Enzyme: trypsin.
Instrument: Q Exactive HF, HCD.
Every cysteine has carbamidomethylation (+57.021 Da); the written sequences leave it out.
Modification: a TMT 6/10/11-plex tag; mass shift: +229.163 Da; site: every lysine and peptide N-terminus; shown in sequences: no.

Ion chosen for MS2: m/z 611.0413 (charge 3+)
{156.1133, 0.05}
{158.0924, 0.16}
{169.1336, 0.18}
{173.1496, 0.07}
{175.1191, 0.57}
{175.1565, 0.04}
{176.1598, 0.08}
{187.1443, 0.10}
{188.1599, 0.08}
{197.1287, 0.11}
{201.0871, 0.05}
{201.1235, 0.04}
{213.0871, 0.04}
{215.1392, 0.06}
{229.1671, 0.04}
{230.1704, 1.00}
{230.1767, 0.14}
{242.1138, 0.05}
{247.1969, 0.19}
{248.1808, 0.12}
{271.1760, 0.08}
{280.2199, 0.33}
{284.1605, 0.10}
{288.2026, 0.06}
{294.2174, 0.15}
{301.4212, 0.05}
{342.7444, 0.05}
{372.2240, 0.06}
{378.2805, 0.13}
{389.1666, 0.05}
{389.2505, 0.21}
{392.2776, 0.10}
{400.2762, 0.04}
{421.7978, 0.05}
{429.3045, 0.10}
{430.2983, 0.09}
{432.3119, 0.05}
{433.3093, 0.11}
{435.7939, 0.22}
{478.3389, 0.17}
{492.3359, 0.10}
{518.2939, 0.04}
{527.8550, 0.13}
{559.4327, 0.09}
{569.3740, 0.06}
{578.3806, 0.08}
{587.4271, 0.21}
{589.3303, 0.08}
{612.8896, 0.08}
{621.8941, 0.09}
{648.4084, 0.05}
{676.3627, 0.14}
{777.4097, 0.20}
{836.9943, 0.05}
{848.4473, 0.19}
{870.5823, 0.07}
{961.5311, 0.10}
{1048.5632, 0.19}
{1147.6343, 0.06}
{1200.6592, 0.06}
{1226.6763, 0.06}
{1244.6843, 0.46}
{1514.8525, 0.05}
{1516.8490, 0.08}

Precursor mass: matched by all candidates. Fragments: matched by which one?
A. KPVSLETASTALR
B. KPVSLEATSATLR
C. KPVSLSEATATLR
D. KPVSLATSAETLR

Answer D: KPVSLATSAETLR.

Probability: 99%
Fragment matches: y1-NH3 at 158.0924, int PV-CO at 169.1336, y1 at 175.1191, int TL-CO at 187.1443, int PV at 197.1287, int AE at 201.0871, int SL at 201.1235, int TL at 215.1392, whole tag at 230.1704, y2-NH3 at 271.1760, int PVS at 284.1605, y2 at 288.2026, b1++ at 294.2174, b2++ at 342.7444, y3-NH3 at 372.2240, int TSAE at 389.1666, y3 at 389.2505, b3++ at 392.2776, b4++ at 435.7939, b5++ at 492.3359, y4 at 518.2939, b6++ at 527.8550, a1 at 559.4327, b7-H2O++ at 569.3740, b7++ at 578.3806, b1 at 587.4271, y5 at 589.3303, b8-H2O++ at 612.8896, b8++ at 621.8941, b9-H2O++ at 648.4084, y6 at 676.3627, y7 at 777.4097, y8 at 848.4473, b4 at 870.5823, y9 at 961.5311, y10 at 1048.5632, y11 at 1147.6343, y12-H2O at 1226.6763, y12 at 1244.6843